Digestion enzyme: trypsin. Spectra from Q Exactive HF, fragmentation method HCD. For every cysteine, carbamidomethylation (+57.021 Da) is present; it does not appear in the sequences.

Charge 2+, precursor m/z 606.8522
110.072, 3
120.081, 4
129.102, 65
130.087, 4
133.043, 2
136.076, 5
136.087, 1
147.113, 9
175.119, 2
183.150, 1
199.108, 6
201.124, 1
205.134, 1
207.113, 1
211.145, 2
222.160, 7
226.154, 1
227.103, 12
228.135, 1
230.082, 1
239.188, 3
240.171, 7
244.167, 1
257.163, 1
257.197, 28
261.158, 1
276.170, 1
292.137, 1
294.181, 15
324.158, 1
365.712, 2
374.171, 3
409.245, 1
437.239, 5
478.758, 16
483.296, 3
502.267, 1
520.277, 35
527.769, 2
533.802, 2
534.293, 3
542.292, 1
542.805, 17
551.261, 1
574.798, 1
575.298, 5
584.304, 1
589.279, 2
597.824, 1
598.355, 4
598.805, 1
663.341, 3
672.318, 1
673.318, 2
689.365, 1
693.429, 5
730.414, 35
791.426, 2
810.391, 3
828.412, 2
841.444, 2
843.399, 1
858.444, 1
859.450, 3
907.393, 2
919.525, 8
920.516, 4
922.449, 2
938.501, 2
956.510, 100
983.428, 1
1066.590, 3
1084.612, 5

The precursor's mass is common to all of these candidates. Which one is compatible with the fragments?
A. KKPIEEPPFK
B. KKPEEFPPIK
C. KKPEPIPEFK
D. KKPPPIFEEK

(C)
Matched b and y ions stand at 11 for A, 12 for B, 16 for C and 9 for D.

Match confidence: almost certain
Marked peaks: [(956.510, "y8"), (129.102, "y1-H2O"), (520.277, "y4"), (730.414, "y6"), (257.197, "b2"), (542.805, "y9^2+"), (478.758, "y8^2+"), (294.181, "y2"), (227.103, "internal PE"), (147.113, "y1"), (919.525, "b8"), (240.171, "b2-NH3"), (199.108, "internal PE-CO"), (437.239, "internal PEPI"), (1084.612, "y9"), (693.429, "b6"), (120.081, "imm F"), (130.087, "y1-NH3"), (1066.590, "b9"), (483.296, "b4"), (859.450, "y7"), (239.188, "b2-H2O"), (374.171, "internal PEF"), (534.293, "y9-NH3^2+"), (938.501, "y8-H2O"), (211.145, "internal PI"), (533.802, "b9^2+"), (365.712, "y6^2+"), (841.444, "y7-H2O"), (502.267, "y4-H2O"), (324.158, "internal PEP"), (183.150, "internal PI-CO"), (584.304, "internal PIPEF"), (276.170, "y2-H2O"), (226.154, "internal KP")]